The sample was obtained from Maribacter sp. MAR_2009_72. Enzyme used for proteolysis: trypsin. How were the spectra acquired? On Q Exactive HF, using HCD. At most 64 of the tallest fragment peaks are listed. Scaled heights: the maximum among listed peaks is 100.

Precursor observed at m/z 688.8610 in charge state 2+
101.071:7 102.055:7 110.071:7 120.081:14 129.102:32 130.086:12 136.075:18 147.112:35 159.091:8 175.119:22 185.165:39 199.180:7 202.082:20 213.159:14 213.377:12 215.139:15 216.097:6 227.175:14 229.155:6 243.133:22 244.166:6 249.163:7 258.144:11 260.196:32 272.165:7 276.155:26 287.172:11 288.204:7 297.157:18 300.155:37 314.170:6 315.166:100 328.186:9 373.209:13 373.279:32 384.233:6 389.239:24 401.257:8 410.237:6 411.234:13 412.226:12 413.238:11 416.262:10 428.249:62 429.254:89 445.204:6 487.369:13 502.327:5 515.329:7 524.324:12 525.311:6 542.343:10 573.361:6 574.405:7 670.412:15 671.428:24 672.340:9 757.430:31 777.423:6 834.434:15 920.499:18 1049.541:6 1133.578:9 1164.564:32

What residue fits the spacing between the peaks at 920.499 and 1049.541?
Gap 129.042: glutamate (E), residue mass 129.043.

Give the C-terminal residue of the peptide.
Arginine, i.e. R.

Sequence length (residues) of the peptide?
The peptide has 12 residues.

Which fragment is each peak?
175.119 y1 +R; 288.204 y2 +L; 416.262 y3 +Q; 515.329 y4 +V; 757.430 y7 +GNA; 920.499 y8 +Y; 1049.541 y9 +E; 1164.564 y10 +D; 213.159 b2 +IV; 328.186 b3 +D; 185.165 a2; 101.071 imm Q; 102.055 imm E; 136.075 imm Y

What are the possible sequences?
IVDEYGNAVQLR
Conf.: 0.99
Could also be: none found

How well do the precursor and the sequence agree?
Expected m/z 688.8621; deviation -1.5 ppm.

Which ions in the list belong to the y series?
y1, y2, y3, y4, y7, y8, y9 and y10.